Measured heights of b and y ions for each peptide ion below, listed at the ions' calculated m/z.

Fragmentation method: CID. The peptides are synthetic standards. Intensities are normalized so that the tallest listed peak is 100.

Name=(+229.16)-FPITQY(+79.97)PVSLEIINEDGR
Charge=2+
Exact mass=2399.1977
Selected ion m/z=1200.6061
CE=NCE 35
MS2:
347.1674 [3] y3
377.2386 [29] b1
474.2914 [7] b2
476.2100 [7] y4
573.2935 [3] y10++
587.3754 [38] b3
590.2529 [11] y5
622.8277 [2] y11++
671.3541 [3] y12++
688.4232 [10] b4
703.3369 [16] y6
816.4817 [42] b5
856.8982 [10] y14++
907.4221 [3] y15++
945.4636 [22] y8
963.9641 [6] y16++
1012.4904 [26] y17++
1058.5476 [12] y9
1059.5114 [40] b6
1145.5797 [42] y10
1156.5641 [100] b7
1244.6481 [9] y11
1255.6326 [16] b8
1341.7009 [54] y12
1342.6646 [27] b9
1455.7487 [9] b10
1584.7913 [32] b11
1697.8752 [11] b12
1712.7891 [4] y14
1810.9594 [9] b13
1813.8368 [34] y15
1925.0023 [4] b14
1926.9209 [9] y16
END

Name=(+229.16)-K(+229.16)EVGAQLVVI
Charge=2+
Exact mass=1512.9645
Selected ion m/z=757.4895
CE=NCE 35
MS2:
472.3025 [1] b5++
536.3318 [13] b6++
592.8738 [50] b7++
642.4185 [100] y6
691.9422 [77] b9++
716.4707 [1] b2
815.5391 [1] b3
943.5977 [2] b5
1071.6562 [1] b6
1283.8087 [1] b8
END

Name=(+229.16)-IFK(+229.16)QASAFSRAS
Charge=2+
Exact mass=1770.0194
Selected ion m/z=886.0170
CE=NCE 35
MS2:
333.1881 [2] y3
343.2543 [10] b1
420.2201 [5] y4
462.7303 [2] y9++
490.3227 [5] b2
567.2885 [13] y5
602.8763 [12] b7++
638.3256 [9] y6
641.3593 [5] y10++
676.4105 [16] b8++
714.8935 [22] y11++
719.9266 [9] b9++
725.3577 [21] y7
796.3948 [19] y8
797.9771 [100] b10++
833.4957 [78] b11++
847.5806 [17] b3
924.4534 [14] y9
975.6392 [17] b4
1046.6763 [14] b5
1133.7083 [10] b6
1204.7454 [10] b7
1281.7113 [9] y10
1351.8138 [9] b8
1428.7797 [21] y11
1438.8458 [4] b9
END

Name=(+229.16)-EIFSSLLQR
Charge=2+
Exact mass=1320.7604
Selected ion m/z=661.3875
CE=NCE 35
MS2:
303.1775 [4] y2
359.2128 [64] b1
416.2616 [6] y3
472.2969 [41] b2
529.3456 [7] y4
616.3777 [15] y5
619.3653 [25] b3
703.4097 [33] y6
706.3973 [17] b4
793.4293 [46] b5
850.4781 [85] y7
906.5134 [72] b6
963.5622 [100] y8
1019.5975 [64] b7
1147.6560 [34] b8
END

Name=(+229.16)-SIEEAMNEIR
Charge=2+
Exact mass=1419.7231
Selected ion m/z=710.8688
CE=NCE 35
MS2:
288.2030 [58] y2
317.2022 [14] b1
417.2456 [2] y3
430.2863 [8] b2
431.7080 [2] y7++
496.2293 [1] y8++
531.2885 [10] y4
559.3289 [35] b3
662.3290 [5] y5
688.3715 [59] b4
733.3661 [45] y6
759.4086 [30] b5
862.4088 [26] y7
890.4491 [25] b6
991.4513 [20] y8
1004.4920 [19] b7
1104.5354 [21] y9
1133.5345 [100] b8
1246.6187 [21] b9
END

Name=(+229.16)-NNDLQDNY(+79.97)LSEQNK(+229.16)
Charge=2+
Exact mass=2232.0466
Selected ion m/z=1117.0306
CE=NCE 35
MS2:
344.2131 [4] b1
376.2757 [12] y1
458.2561 [7] b2
490.3187 [9] y2
573.2830 [70] b3
618.3773 [18] y3
686.3671 [15] b4
747.4199 [8] y4
774.3506 [1] y10++
814.4257 [22] b5
834.4518 [26] y5
888.4062 [2] y12++
929.4526 [100] b6
945.4276 [1] y13++
947.5359 [17] y6
1043.4955 [11] b7
1190.5656 [9] y7
1286.5251 [15] b8
1304.6085 [76] y8
1399.6093 [13] b9
1419.6355 [20] y9
1486.6412 [2] b10
1615.6838 [9] b11
1660.7781 [39] y11
1743.7424 [5] b12
1775.8051 [4] y12
1857.7854 [6] b13
1889.8480 [3] y13
END

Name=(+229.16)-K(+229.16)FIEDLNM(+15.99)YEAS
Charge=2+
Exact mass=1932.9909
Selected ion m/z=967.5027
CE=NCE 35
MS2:
587.4281 [6] b1
602.8707 [6] b6++
659.8922 [18] b7++
733.4099 [31] b8++
734.4965 [6] b2
814.9415 [28] b9++
843.3553 [4] y7
847.5806 [58] b3
879.4628 [100] b10++
914.9814 [90] b11++
958.3823 [3] y8
976.6232 [7] b4
1091.6501 [25] b5
1204.7341 [8] b6
1318.7771 [7] b7
1465.8125 [1] b8
END

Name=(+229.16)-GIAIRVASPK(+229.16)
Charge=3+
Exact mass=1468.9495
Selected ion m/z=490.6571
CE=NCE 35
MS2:
188.6415 [3] y1++
237.1679 [20] y2++
280.6839 [5] y3++
287.1917 [6] b1
316.2025 [3] y4++
370.7527 [84] b5++
376.2757 [39] y1
400.2757 [13] b2
420.2869 [7] b6++
443.7872 [4] y6++
455.8054 [14] b7++
471.3128 [46] b3
473.3285 [100] y2
499.3214 [14] b8++
500.3293 [4] y7++
535.8478 [16] y8++
547.8478 [7] b9++
560.3605 [34] y3
584.3969 [26] b4
592.3898 [11] y9++
631.3976 [34] y4
730.4661 [37] y5
740.4980 [2] b5
910.6036 [2] b7
997.6356 [4] b8
END

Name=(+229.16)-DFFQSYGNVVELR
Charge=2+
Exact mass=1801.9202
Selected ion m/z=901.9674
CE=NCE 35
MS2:
288.2030 [43] y2
345.1971 [67] b1
417.2456 [10] y3
475.2587 [5] y8++
492.2656 [5] b2
516.3140 [15] y4
639.3340 [4] b3
729.8724 [13] y12++
854.4246 [53] b5
949.5101 [48] y8
1017.4879 [29] b6
1036.5422 [100] y9
1074.5094 [19] b7
1164.6007 [64] y10
1188.5522 [44] b8
1287.6207 [49] b9
1311.6692 [65] y11
1386.6891 [41] b10
1458.7375 [81] y12
1515.7317 [93] b11
1628.8158 [29] b12
END

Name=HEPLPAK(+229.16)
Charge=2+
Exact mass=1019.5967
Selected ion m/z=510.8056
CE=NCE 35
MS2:
239.1264 [5] b4++
267.1088 [41] b2
329.2285 [1] y4++
376.2757 [3] y1
377.7549 [3] y5++
442.2762 [3] y6++
447.3128 [2] y2
477.2456 [9] b4
544.3656 [19] y3
657.4497 [1] y4
754.5024 [100] y5
883.5450 [1] y6
END

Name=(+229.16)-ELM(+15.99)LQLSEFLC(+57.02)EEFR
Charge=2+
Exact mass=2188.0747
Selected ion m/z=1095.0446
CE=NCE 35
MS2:
322.1874 [13] y2
359.2128 [19] b1
451.2299 [10] y3
472.2969 [37] b2
565.2527 [3] y8++
580.2725 [7] y4
608.7688 [3] y9++
619.3323 [34] b3
665.3108 [3] y10++
729.3401 [6] y11++
732.4163 [36] b4
740.3032 [27] y5
785.8821 [7] y12++
853.3873 [36] y6
859.3998 [1] y13++
860.4749 [48] b5
973.5590 [39] b6
1000.4557 [78] y7
1060.5909 [36] b7
1129.4983 [25] y8
1189.6335 [43] b8
1216.5303 [100] y9
1329.6144 [61] y10
1336.7020 [22] b9
1449.7860 [30] b10
1457.6730 [49] y11
1570.7570 [40] y12
1609.8168 [15] b11
1717.7924 [7] y13
1738.8593 [13] b12
1830.8765 [16] y14
1867.9019 [22] b13
END